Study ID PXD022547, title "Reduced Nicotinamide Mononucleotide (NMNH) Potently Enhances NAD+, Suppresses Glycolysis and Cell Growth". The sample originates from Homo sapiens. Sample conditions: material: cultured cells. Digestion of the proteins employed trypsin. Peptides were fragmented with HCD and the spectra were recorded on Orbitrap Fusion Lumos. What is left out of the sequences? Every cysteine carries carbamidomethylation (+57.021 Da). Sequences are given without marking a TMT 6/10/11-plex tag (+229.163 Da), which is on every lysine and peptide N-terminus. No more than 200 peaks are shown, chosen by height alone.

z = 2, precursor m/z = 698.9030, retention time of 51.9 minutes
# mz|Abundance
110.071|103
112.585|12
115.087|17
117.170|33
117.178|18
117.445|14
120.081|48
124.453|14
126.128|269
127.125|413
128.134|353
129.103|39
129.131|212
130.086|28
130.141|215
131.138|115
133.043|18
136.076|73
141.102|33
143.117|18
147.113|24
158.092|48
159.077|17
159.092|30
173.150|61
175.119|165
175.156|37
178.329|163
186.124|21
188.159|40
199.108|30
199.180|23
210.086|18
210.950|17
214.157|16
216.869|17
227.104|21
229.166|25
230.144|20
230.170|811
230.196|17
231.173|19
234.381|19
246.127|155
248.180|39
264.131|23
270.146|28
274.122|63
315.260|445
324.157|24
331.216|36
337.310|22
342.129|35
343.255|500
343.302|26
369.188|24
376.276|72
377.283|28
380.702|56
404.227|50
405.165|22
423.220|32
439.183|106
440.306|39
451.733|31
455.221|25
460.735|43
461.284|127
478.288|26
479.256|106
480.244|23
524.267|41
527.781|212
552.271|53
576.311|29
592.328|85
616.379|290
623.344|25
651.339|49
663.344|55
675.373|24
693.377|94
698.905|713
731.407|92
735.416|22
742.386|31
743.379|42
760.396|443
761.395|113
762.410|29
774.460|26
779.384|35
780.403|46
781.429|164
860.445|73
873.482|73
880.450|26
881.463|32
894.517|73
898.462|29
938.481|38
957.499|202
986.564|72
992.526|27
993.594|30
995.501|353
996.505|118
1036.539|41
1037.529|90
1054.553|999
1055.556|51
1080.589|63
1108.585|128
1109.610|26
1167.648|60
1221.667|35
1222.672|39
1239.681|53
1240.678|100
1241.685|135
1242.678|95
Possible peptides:
  LPPEDLVQTR	99%
PTMs: only the fixed ones; Formula: C59[13C]4H106N15[15N]O19; Intensity explained: 61%; Bond coverage: 8 of 9; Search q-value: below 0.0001; Organism: Homo sapiens; Neutral mass: 1395.791 Da
Identified fragments: 126.128 tag reporter, 127.125 tag reporter, 128.134 tag reporter, 129.131 tag reporter, 130.141 tag reporter, 131.138 tag reporter, 158.092 y1-NH3, 175.119 y1, 199.108 internal PE-CO, 227.104 internal PE, 230.170 whole tag, 231.173 whole tag isotope, 315.260 a1, 324.157 internal PPE, 342.129 internal PED, 343.255 b1, 404.227 y3, 439.183 internal PPED, 440.306 b2, 479.256 y8++, 527.781 y9++, 552.271 internal PPEDL, 616.379 y5, 651.339 internal PPEDLV, 698.905 prec++, 731.407 y6, 781.429 b5, 860.445 y7, 894.517 b6, 957.499 y8, 993.594 b7, 1036.539 y9-H2O, 1037.529 y9-NH3, 1054.553 y9, 1055.556 y9 isotope